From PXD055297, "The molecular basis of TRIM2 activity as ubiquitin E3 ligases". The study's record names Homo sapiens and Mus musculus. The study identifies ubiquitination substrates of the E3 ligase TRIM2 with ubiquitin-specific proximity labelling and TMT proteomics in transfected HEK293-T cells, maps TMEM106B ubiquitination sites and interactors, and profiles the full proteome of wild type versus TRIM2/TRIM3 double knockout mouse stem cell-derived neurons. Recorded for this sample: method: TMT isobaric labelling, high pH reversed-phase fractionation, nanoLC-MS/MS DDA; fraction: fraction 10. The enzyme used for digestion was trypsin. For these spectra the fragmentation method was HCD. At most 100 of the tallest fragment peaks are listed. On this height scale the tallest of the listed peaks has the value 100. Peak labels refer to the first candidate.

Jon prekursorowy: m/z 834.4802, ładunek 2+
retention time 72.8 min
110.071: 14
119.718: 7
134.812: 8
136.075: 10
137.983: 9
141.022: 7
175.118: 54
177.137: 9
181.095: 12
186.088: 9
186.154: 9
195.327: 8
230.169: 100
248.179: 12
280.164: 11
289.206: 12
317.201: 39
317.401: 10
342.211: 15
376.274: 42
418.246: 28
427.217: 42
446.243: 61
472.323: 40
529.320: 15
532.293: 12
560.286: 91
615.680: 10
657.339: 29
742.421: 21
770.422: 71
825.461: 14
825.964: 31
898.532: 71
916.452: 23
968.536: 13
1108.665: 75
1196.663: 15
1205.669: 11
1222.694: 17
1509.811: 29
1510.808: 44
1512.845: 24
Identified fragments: y1 +R 175.118, y4 +IAI 472.323, y8 898.532, y10 +PL 1108.665, b1 +(+229.16)-S 317.201, b2 +E 446.243, b3 +N 560.286, b4 +P 657.339, b5 +L 770.422, y3-17 342.211, a1 289.206, a2 418.246, a3 532.293, prec-17(2+) 825.964, int PTVE 427.217, cleaved tag 230.169
Sequence: (+229.16)-SENPLPTVEIAIR [99%]
PTMs: a TMT 6/10/11-plex tag on the N-terminus; Chemical formula: C71[13C]4H127N18[15N]O23; Matched intensity: 65%; Bond coverage: 7 of 12; Observed mass: 1666.946 Da; Order not fixed by the main ion series: P6-E9, I10-I12